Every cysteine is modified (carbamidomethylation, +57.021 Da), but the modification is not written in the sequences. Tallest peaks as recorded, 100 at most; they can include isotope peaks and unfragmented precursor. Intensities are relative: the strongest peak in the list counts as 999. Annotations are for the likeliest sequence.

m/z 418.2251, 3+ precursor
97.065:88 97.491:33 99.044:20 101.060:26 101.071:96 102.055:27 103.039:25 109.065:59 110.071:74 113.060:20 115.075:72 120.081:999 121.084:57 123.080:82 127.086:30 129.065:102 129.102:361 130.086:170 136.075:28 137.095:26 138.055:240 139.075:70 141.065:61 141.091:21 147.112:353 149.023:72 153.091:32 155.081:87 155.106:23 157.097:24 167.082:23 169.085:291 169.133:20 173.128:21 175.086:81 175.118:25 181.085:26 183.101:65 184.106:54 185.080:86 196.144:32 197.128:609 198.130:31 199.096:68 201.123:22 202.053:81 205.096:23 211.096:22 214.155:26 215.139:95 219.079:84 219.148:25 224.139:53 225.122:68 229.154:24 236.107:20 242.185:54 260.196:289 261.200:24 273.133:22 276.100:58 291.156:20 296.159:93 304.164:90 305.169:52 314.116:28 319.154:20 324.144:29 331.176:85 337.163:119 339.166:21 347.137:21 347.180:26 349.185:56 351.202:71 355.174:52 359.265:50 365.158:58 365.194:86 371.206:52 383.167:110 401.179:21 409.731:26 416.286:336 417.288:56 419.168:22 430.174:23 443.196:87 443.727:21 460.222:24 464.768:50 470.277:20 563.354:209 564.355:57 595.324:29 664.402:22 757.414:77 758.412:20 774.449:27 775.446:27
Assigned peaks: 147.112 y1 +K; 260.196 y2 +L; 359.265 y3 +V; 416.286 y4 +G; 563.354 y5 +F; 664.402 y6 +T; 129.102 y1-H2O; 130.086 y1-NH3; 242.185 y2-H2O; 774.449 y7-H2O; 225.122 b2-H2O; 296.159 b3-H2O; 443.196 b4-H2O; 102.055 a1; 215.139 a2; 304.164 internal FGV; 347.137 internal AM[Oxidation]Q; 460.222 internal LAM[Oxidation]Q; 101.071 Imm-Q; 120.081 Imm-F; 121.084 Imm-F M+1; 261.200 y2 M+1; 417.288 y4 M+1; 564.355 y5 M+1; 775.446 y7-H2O M+1
Best hit: ELAM[Oxidation]QTFGVLK
How sure: very strong, 99%
Other contenders: none
PTMs: oxidation on M4
Monoisotopic mass: 1251.6533 Da
Explained intensity: 46%
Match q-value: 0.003
Source protein: ATP-dependent RNA helicase DDX18 (Ddx18, Q8K363)
Protein's organism: Mus musculus
Neutral mass: 1251.653 Da

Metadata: This one is from Mus musculus. The sample: strain: Pkd1 flox/flox; Pax8rtTA; TetOCre; material: primary kidney cell culture; extract: anti-Anks3 immunoprecipitate, 75 kDa gel band. Cleavage enzyme: trypsin. The experiment used Q Exactive Plus as its mass spectrometer.